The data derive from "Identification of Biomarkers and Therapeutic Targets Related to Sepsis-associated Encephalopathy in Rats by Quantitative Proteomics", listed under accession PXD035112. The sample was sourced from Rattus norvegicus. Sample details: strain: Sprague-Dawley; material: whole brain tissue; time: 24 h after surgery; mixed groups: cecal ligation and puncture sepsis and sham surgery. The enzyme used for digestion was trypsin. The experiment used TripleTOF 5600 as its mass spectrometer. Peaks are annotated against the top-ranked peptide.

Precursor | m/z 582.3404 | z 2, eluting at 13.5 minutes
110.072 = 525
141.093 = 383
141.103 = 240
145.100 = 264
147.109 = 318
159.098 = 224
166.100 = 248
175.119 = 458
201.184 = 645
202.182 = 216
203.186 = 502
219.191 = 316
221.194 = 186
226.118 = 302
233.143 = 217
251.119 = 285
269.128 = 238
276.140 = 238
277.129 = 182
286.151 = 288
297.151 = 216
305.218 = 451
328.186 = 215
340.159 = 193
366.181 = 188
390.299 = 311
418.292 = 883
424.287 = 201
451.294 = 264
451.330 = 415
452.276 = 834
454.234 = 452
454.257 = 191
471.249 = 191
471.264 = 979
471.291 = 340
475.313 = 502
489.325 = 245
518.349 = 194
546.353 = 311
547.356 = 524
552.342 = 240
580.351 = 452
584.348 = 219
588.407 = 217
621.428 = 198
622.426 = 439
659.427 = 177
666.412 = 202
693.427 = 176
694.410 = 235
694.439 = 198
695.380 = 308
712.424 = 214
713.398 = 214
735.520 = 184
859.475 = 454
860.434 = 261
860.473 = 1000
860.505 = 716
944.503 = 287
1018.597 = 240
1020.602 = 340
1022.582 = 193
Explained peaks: y(1) = 175.119, y(2)-NH3 = 286.151, a(1) = 424.287, b(1) = 452.276, y(4)-NH3 = 454.234, y(4) = 471.264, a(2) = 552.342, b(2) = 580.351, y(5) = 584.348, b(3) = 693.427, y(6)-NH3 = 695.380, y(6) = 712.424
Candidates, best first:
- [+304.2054]-FQIPAQR (confidence 0.95)
Elemental formula: C46[13C]7H86N15[15N]O13
Theoretical neutral mass: 1162.6765 Da
Intensity explained: 22%
Bond coverage: 4 of 6
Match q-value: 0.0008
From protein: Phytanoyl-CoA hydroxylase-interacting protein (Phyhip, Q568Z9)
Protein's organism: Rattus norvegicus
Stretches of unproven order: P4-Q6